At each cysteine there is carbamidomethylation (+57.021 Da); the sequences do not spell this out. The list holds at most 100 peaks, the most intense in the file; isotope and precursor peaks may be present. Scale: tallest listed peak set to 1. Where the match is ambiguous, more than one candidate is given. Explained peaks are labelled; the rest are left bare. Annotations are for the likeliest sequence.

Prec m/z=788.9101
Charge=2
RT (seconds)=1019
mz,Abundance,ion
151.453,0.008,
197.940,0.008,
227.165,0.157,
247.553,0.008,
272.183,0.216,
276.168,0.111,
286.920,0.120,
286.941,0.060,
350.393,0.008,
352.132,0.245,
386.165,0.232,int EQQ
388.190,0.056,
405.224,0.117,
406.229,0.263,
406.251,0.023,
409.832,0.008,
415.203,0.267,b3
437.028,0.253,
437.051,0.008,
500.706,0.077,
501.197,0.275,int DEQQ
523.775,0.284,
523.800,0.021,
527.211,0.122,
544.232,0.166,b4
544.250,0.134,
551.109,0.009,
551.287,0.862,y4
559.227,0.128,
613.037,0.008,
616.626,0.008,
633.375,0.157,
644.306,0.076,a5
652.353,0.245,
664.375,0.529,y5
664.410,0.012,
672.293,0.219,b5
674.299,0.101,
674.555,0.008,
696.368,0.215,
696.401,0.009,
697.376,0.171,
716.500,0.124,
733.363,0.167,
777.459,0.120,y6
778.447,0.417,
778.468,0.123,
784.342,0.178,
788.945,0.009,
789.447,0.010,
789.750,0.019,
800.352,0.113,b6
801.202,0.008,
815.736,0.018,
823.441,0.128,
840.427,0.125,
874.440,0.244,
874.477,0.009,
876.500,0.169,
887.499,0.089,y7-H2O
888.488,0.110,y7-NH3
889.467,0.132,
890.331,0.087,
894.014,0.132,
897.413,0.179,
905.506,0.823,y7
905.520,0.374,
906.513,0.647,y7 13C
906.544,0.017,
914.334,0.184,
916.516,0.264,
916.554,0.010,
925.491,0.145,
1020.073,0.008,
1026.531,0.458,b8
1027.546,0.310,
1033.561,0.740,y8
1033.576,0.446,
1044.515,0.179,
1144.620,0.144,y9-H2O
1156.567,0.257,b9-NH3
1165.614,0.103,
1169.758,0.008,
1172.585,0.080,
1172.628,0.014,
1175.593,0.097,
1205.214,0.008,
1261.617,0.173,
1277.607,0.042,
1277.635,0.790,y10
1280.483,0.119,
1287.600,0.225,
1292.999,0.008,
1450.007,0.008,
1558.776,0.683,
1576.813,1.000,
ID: WLDEQQLIFQEK
Reliability: very strong
PTMs: none
Calculated mass: 1575.7933 Da
Error: +7.8 ppm
Residues whose order the peaks leave open: W1-L2, F9-K12

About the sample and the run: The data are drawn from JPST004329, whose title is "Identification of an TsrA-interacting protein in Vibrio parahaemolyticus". The study asks how the small protein TsrA represses the type III secretion system 2 regulator VtrB in Vibrio parahaemolyticus. His-tagged TsrA on Ni-NTA beads was incubated with bacterial lysate, and a co-purifying band of about 17 kDa was cut from an SDS-PAGE gel and identified by LC-MS/MS. Sample conditions: organism: Vibrio parahaemolyticus; strain: RIMD2210633. Cleaved with trypsin.